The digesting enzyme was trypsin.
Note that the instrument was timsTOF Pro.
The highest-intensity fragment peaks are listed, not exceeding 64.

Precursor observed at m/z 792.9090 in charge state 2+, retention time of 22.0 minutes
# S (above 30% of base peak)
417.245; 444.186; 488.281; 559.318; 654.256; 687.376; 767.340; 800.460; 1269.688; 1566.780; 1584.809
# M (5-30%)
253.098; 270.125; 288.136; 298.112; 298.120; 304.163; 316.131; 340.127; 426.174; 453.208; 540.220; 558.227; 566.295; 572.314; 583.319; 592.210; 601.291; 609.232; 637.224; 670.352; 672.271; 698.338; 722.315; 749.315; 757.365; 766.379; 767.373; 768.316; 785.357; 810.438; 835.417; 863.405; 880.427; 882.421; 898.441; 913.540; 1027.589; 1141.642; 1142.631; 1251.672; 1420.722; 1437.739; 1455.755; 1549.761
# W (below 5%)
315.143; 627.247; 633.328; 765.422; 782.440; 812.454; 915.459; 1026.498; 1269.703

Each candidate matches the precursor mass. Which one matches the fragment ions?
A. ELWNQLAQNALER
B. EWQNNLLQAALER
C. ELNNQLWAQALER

EWQNNLLQAALER, choice B.

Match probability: 0.99
Peaks accounted for:
y2	304.163
y3	417.245
y4	488.281
y5	559.318
y6	687.376
y7	800.460
y8	913.540
y9	1027.589
y10	1141.642
y11	1269.688
y12	1455.755
b2	316.131
b3	444.186
b4	558.227
b5	672.271
b6	785.357
b7	898.441
b8	1026.498
y6-NH3	670.352
y11-H2O	1251.672
b2-H2O	298.120
b3-H2O	426.174
b4-H2O	540.220
b5-H2O	654.256
b6-H2O	767.340
b7-H2O	880.427
a2	288.136
a6	757.365
precursor	1584.809
internal WQ	315.143